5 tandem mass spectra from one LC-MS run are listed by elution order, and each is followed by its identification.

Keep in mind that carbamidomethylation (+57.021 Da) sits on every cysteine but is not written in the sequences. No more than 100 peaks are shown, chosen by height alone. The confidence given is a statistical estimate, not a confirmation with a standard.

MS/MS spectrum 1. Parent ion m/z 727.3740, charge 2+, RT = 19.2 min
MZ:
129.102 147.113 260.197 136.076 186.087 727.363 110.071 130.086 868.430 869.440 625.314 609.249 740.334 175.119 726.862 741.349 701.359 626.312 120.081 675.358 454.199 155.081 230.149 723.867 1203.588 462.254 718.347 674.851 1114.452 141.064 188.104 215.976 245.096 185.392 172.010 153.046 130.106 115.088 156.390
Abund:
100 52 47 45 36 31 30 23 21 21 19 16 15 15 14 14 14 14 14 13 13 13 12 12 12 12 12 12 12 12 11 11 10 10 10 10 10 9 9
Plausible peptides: {"ANNTAIKDYSDLK with an M+1 precursor": "high"}
Labelled peaks: y1-H2O at 129.102, y1-NH3 at 130.086, y1-H2O+i at 130.106, immonium Y at 136.076, y1 at 147.113, b2 at 186.087, y2 at 260.197, b5-H2O at 454.199, y4 at 462.254, y5 at 625.314, prec-NH3^2 at 718.347, prec^2 at 726.862, prec^2+i at 727.363, y6 at 740.334, y7 at 868.430, y7+i at 869.440

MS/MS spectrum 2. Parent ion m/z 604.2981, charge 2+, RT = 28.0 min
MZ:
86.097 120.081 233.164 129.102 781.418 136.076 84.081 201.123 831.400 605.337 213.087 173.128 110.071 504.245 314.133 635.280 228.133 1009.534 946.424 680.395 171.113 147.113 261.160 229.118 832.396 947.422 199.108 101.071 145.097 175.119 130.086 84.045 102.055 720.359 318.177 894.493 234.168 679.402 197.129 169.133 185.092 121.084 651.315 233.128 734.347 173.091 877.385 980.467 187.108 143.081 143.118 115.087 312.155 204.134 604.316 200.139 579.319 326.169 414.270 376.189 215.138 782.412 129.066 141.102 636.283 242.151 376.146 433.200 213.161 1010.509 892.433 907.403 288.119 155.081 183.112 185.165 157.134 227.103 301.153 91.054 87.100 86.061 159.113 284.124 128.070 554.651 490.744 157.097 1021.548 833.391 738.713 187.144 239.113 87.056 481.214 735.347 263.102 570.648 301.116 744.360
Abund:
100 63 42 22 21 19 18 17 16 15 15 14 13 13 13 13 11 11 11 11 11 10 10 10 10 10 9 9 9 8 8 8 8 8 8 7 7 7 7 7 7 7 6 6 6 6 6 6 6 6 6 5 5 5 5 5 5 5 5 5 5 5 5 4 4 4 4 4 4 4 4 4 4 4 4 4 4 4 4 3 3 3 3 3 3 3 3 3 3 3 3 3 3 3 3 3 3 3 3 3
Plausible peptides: {"FIDPVMADNGK with an M+1 precursor": "high"}
Labelled peaks: immonium K-NH3 at 84.081, immonium L/I at 86.097, immonium N at 87.056, immonium L/I+i at 87.100, immonium F at 120.081, immonium F+i at 121.084, y1-H2O at 129.102, y1-NH3 at 130.086, y1 at 147.113, y2-NH3 at 187.108, y2 at 204.134, a2 at 233.164, a2+i at 234.168, b2 at 261.160, internal ADN at 301.116, y3-NH3 at 301.153, internal DPV at 312.155, y3 at 318.177, internal IDP at 326.169, b3 at 376.189, y4 at 433.200, y5 at 504.245, y6 at 635.280, y6+i at 636.283, y7 at 734.347, y7+i at 735.347, y8 at 831.400, y8+i at 832.396, y9 at 946.424, y9+i at 947.422

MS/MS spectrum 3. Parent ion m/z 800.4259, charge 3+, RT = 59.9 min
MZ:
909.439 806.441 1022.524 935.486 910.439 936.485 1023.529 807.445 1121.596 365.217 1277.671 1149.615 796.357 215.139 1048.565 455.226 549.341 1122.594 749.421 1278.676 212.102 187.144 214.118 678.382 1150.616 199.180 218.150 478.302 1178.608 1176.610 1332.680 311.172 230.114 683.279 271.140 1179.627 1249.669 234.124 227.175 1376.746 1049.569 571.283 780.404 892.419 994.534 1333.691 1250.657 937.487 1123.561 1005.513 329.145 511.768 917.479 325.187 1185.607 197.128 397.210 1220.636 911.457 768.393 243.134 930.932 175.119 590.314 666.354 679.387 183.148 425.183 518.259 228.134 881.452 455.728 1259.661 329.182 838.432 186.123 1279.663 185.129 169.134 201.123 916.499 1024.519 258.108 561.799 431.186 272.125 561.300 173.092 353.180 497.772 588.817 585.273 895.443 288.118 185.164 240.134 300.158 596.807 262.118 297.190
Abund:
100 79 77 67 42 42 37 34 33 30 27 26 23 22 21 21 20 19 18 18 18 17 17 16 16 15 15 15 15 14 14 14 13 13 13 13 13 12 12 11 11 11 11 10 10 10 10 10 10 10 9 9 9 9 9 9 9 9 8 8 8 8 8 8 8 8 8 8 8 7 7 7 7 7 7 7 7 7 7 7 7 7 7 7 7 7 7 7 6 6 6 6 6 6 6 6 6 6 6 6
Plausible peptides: {"IISHSQNEIVGATLEGAEALFAK with an M+1 precursor": "high"}
Labelled peaks: internal AT at 173.092, internal AL at 185.129, internal TL-CO at 187.144, internal TL-H2O at 197.128, a2 at 199.180, y2-NH3 at 201.123, internal GAT-H2O at 212.102, internal TL at 215.139, y2 at 218.150, b2 at 227.175, internal VGA at 228.134, internal GAT at 230.114, internal EI at 243.134, internal EGA at 258.108, internal AEA at 272.125, internal LEG at 300.158, internal GAEA at 329.145, internal VGAT at 329.182, y3 at 365.217, b8^2 at 455.226, b8^2+i at 455.728, y4 at 478.302, b9^2 at 511.768, y5 at 549.341, b10^2 at 561.300, b10^2+i at 561.799, b6 at 666.354, y6 at 678.382, y6+i at 679.387, y7 at 749.421, b7 at 780.404, y8 at 806.441, y8+i at 807.445, a8 at 881.452, b8-NH3 at 892.419, b8 at 909.439, b8+i at 910.439, y9-H2O at 917.479, y9 at 935.486, y9+i at 936.485, y9+2i at 937.487, a9 at 994.534, b9-NH3 at 1005.513, b9 at 1022.524, b9+i at 1023.529, y10 at 1048.565, y10+i at 1049.569, b10 at 1121.596, b10+i at 1122.594, y11 at 1149.615, a11 at 1150.616, b11 at 1178.608, y12 at 1220.636, b12 at 1249.669, y13-H2O at 1259.661, y13 at 1277.671, y13+i at 1278.676, b13-H2O at 1332.680, b13-H2O+i at 1333.691, y14 at 1376.746

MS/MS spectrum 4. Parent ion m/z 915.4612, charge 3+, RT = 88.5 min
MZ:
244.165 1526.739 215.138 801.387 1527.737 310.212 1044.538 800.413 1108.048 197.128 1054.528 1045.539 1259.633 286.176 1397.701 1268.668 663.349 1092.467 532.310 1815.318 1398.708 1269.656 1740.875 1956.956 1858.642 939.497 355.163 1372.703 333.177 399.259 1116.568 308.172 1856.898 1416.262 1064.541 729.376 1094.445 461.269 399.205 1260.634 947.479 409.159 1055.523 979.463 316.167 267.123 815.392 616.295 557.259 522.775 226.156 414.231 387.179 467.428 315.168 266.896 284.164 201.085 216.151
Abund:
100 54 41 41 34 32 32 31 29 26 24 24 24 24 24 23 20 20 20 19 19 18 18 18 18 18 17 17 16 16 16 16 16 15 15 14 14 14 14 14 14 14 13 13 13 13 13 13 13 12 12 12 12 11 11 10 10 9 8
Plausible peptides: {"ITIAMGSITDTIEETIDYLMAKGEK with an M+1 precursor": "high"}
Labelled peaks: b2-H2O at 197.128, b2 at 215.138, internal TIA at 286.176, b3-H2O at 310.212, y3-H2O at 315.168, internal IAM at 316.167, y3 at 333.177, b4 at 399.259, y4 at 461.269, y5 at 532.310, y6 at 663.349, y8 at 939.497, y9 at 1054.528, y9+i at 1055.523, y11 at 1268.668, y12 at 1397.701, y12+i at 1398.708, y13 at 1526.739, y13+i at 1527.737, y15 at 1740.875, y17 at 1956.956

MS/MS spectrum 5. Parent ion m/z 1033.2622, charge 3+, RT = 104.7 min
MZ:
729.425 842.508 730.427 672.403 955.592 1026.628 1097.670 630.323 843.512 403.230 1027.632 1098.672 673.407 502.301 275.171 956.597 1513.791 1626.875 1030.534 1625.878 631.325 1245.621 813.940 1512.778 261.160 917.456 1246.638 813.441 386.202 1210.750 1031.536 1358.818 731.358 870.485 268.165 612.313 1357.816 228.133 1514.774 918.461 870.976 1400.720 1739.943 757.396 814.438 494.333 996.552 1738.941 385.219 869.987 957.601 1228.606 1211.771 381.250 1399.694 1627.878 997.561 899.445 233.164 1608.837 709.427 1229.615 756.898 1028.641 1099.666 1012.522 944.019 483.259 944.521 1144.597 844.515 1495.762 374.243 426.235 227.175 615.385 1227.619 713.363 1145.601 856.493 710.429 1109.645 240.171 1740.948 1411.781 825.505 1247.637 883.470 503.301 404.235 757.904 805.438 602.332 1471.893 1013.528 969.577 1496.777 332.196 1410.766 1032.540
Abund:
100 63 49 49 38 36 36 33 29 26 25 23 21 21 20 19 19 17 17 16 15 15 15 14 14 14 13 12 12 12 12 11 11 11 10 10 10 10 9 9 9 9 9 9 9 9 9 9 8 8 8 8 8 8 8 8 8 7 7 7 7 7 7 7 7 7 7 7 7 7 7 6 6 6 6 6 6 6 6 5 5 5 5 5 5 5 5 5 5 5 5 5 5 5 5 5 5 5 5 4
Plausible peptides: {"GASPLGFTWINTPGIIIFIAAIIGGLVQGAK with an M+2 precursor": "high"}
Labelled peaks: internal II at 227.175, internal IN at 228.133, internal IF-CO at 233.164, internal IF at 261.160, internal PLG at 268.165, y3 at 275.171, internal FIA at 332.196, internal IIF at 374.243, internal PGII at 381.250, y4-H2O at 385.219, y4-NH3 at 386.202, y4 at 403.230, y4+i at 404.235, b5 at 426.235, b6 at 483.259, internal PGIII at 494.333, y5 at 502.301, y5+i at 503.301, a7 at 602.332, b7-H2O at 612.313, y6 at 615.385, b7 at 630.323, b7+i at 631.325, y7 at 672.403, y7+i at 673.407, b8-H2O at 713.363, y8 at 729.425, y8+i at 730.427, y9 at 842.508, y9+i at 843.512, y9+2i at 844.515, b9-H2O at 899.445, b9 at 917.456, b9+i at 918.461, y10 at 955.592, y10+i at 956.597, y10+2i at 957.601, b10-H2O at 1012.522, b10-H2O+i at 1013.528, y11 at 1026.628, y11+i at 1027.632, y11+2i at 1028.641, b10 at 1030.534, b10+i at 1031.536, b10+2i at 1032.540, y12 at 1097.670, y12+i at 1098.672, y12+2i at 1099.666, y13 at 1210.750, b12-H2O at 1227.619, b12-NH3 at 1228.606, b12-NH3+i at 1229.615, b12 at 1245.621, y14 at 1357.816, y14+i at 1358.818, b14 at 1399.694, b15-NH3 at 1495.762, b15-NH3+i at 1496.777, b15 at 1512.778, b15+i at 1513.791, b16-NH3 at 1608.837, b16 at 1625.878, b16+i at 1626.875, b16+2i at 1627.878, b17 at 1738.941, b17+i at 1739.943, b17+2i at 1740.948

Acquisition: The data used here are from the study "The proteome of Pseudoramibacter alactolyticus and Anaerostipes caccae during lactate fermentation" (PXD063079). Species in the dataset: Anaerostipes caccae and Pseudoramibacter alactolyticus. Recorded for this sample: material: cells; time: mid-exponential phase. Protease used: trypsin. Instrument used: Q Exactive. Fragmentation used: HCD.